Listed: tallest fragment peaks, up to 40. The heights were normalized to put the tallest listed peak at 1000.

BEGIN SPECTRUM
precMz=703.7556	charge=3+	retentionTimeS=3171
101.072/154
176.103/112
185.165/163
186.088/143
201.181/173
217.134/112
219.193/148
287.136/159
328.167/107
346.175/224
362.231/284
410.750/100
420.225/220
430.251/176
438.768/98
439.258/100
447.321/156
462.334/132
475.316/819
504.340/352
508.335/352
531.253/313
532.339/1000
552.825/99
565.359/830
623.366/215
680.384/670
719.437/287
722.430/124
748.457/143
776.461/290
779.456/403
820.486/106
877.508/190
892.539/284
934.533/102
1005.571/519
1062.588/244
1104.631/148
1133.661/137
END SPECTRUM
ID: [iTRAQ8plex]-GIPFTGQVLLVD[Carbamidomethyl]GK[iTRAQ8plex] [more likely than not, 70%]
Neutral mass: 2108.245 Da
Fragment ions: imm(Q) (101.072), int GQ (186.088), int TGQ (287.136), int PFT-H2O (328.167), int PFT (346.175), b1 (362.231), a2 (447.321), b2 (475.316), y2 (508.335), int PFTGQ (531.253), y3 (680.384), b4 (719.437), y4 (779.456), b5 (820.486), b6 (877.508), y5 (892.539), b7 (1005.571), b8 (1104.631)

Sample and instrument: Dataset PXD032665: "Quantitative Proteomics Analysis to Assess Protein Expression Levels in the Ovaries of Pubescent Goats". Derived from Capra hircus. Sample details: strain: Anhui white goat; material: ovary; itraq mix: prepubertal and pubertal ovaries. Digest: trypsin. Data were collected on Q Exactive HF.